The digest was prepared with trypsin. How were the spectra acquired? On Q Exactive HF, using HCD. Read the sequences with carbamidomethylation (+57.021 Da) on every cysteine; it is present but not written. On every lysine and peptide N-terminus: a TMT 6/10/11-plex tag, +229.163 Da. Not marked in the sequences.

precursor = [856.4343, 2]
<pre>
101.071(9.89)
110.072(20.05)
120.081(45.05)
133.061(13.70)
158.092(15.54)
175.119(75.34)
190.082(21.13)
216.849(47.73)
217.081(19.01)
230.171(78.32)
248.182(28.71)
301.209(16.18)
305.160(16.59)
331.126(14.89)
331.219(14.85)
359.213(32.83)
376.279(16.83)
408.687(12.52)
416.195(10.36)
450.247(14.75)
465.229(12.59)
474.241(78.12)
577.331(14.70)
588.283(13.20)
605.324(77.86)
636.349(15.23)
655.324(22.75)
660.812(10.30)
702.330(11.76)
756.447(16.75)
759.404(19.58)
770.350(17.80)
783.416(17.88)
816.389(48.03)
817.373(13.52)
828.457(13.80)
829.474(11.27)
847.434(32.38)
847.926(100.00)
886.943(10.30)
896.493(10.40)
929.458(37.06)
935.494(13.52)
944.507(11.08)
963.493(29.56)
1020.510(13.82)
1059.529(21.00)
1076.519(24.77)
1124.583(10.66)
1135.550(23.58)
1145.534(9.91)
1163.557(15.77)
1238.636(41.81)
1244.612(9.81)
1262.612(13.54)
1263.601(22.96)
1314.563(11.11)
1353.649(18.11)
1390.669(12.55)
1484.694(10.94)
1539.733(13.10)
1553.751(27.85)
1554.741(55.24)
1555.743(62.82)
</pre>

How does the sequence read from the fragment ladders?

The 2+ precursor at m/z 856.4343 corresponds to a neutral mass of 1710.854 Da.

y ions in order from the C-terminus, measured from water plus a proton (19.018):
y1 175.119: +156.101 = R
y3 450.247: +275.128 = a gap that could be F + Q
y5 636.349: +186.102 = a gap that could be S + V
y6 783.416: +147.067 = F
y7 896.493: +113.077 = L/I
y9 1124.583: +228.090 = a gap that could be M + P, or N + N
y10 1238.636: +114.053 = N
y11 1353.649: +115.013 = D
MH+ - last y ion: 358.21 = E with the terminal +229.16

The b ions, taken from the N-terminus, build up from a proton (1.007):
b1 359.213: +358.206 = E with the terminal +229.16
b2 474.241: +115.028 = D
b3 588.283: +114.042 = N
b4 702.330: +114.047 = N
b6 929.458: +227.128 = a gap that could be A + R, or L/I + N, or Q + V
b7 1076.519: +147.061 = F
b8 1163.557: +87.038 = S
b9 1262.612: +99.055 = V
b10 1390.669: +128.057 = Q
Interval from the last b ion to the full peptide (MH+ less H2O): 303.18 = a gap that could be F + R

Joining the ladders at b 702.330 and y 896.493: 114.05 = N
Joining the ladders at b 1390.669 and y 175.119: 147.08 = F

The matched peptide reads EDNNNLFSVQFR and has a calculated mass of 1710.853 Da. The steps do not tell L from I, so the letters chosen there are not shown by the ladders.

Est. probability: 99%
Assignments: imm. Q 101.071, imm. F 120.081, y1-NH3+ 158.092, y1+ 175.119, cleaved tag 230.171, y2-NH3+ 305.160, a1+ 331.219, b1+ 359.213, y3+ 450.247, b2+ 474.241, b3+ 588.283, y5+ 636.349, b4+ 702.330, y6+ 783.416, prec-H2O++ 847.434, prec-NH3++ 847.926, y7+ 896.493, b6+ 929.458, b7+ 1076.519, y9+ 1124.583, b8-H2O+ 1145.534, b8+ 1163.557, y10+ 1238.636, b9-H2O+ 1244.612, b9+ 1262.612, y11+ 1353.649, b10+ 1390.669